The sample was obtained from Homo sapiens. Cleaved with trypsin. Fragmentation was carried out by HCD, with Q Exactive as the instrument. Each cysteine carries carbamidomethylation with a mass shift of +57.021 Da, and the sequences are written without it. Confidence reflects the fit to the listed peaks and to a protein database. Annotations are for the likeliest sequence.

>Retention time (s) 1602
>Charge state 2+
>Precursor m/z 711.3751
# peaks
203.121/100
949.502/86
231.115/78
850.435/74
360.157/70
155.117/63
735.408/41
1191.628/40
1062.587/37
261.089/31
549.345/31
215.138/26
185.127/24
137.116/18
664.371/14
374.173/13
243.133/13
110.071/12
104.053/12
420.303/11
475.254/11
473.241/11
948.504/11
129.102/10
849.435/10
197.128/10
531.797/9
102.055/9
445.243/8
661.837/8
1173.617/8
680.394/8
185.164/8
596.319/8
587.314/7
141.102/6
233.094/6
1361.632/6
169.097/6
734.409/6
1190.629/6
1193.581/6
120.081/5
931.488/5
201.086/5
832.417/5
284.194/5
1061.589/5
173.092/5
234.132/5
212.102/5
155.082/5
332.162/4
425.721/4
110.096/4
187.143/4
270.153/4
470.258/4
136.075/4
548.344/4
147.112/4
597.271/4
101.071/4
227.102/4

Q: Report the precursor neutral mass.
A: 1420.736 Da = 2 × (m/z − 1.00728).

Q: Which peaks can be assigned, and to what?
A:
* 185.127 = y1
* 284.194 = y2
* 420.303 = y3
* 549.345 = y4
* 664.371 = y5
* 735.408 = y6
* 850.435 = y7
* 425.721 = y7++
* 949.502 = y8
* 475.254 = y8++
* 1062.587 = y9
* 531.797 = y9++
* 1191.628 = y10
* 596.319 = y10++
* 661.837 = y11++
* 231.115 = b2
* 360.157 = b3
* 473.241 = b4
* 832.417 = y7-H2O
* 931.488 = y8-H2O
* 1173.617 = y10-H2O
* 587.314 = y10-H2O++
* 203.121 = a2
* 332.162 = a3
* 445.243 = a4
* 215.138 = int(EI-CO)
* 233.094 = int(ME-CO)
* 243.133 = int(EI)
* 261.089 = int(ME)
* 374.173 = int(MEI)
* 102.055 = immonium E
* 104.053 = immonium M

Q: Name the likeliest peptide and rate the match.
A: VMEIVDADEK[+8.0142]VR[+10.0083], 99%

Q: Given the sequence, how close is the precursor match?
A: That is an error of +0.4 ppm, since the calculated m/z is 711.3748.